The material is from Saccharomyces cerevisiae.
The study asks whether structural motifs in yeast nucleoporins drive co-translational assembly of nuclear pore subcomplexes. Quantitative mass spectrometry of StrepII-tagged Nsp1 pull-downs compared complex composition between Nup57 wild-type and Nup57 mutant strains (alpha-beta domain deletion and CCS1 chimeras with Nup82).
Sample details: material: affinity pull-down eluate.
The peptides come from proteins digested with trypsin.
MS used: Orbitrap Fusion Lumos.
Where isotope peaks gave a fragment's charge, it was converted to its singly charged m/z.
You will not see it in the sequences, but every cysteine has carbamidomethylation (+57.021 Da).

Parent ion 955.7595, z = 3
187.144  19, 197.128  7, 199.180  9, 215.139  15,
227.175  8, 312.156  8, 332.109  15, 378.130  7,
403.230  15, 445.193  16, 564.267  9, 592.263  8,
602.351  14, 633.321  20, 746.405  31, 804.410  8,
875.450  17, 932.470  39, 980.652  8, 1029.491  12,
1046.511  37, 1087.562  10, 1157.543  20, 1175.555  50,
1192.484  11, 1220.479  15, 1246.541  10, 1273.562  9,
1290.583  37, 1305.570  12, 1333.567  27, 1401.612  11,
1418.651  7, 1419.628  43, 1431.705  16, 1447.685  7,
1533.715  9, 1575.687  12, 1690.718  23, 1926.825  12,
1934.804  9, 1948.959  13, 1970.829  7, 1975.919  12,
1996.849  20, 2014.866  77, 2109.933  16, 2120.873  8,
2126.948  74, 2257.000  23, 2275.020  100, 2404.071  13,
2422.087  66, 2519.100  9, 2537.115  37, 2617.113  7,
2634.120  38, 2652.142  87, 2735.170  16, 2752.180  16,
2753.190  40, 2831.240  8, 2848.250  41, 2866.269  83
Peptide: LTDDFFISNELIEDENGELTEVER and a calcium ion in place of two protons (+37.947 Da), position not fixed by the fragments 0.90
From protein: Acetyl-CoA carboxylase (ACC1, Q00955)
What each peak is:
187.144  19 a2, 197.128  7 b2-H2O, 199.180  9 internal LI-CO, 215.139  15 b2,
227.175  8 internal LI, 312.156  8 b3-H2O, 332.109  15 internal TDD, 378.130  7 internal DDF,
403.230  15 y3, 445.193  16 b4, 564.267  9 a5, 592.263  8 b5,
602.351  14 unassigned, 633.321  20 y5, 746.405  31 y6, 804.410  8 unassigned,
875.450  17 y7, 932.470  39 y8, 980.652  8 unassigned, 1029.491  12 y9-NH3,
1046.511  37 y9, 1087.562  10 unassigned, 1157.543  20 y10-H2O, 1175.555  50 y10,
1192.484  11 a10, 1220.479  15 b10, 1246.541  10 unassigned, 1273.562  9 y11-NH3,
1290.583  37 y11, 1305.570  12 a11, 1333.567  27 b11, 1401.612  11 y12-H2O,
1418.651  7 unassigned, 1419.628  43 y12, 1431.705  16 unassigned, 1447.685  7 unassigned,
1533.715  9 unassigned, 1575.687  12 b13, 1690.718  23 b14, 1926.825  12 y16,
1934.804  9 unassigned, 1948.959  13 unassigned, 1970.829  7 unassigned, 1975.919  12 unassigned,
1996.849  20 y17-NH3, 2014.866  77 unassigned, 2109.933  16 y18-NH3, 2120.873  8 unassigned,
2126.948  74 y18, 2257.000  23 y19-NH3, 2275.020  100 unassigned, 2404.071  13 y20-NH3,
2422.087  66 unassigned, 2519.100  9 y21-NH3, 2537.115  37 unassigned, 2617.113  7 unassigned,
2634.120  38 y22-NH3, 2652.142  87 unassigned, 2735.170  16 y23-NH3, 2752.180  16 y23,
2753.190  40 y23 iso1, 2831.240  8 unassigned, 2848.250  41 unassigned, 2866.269  83 unassigned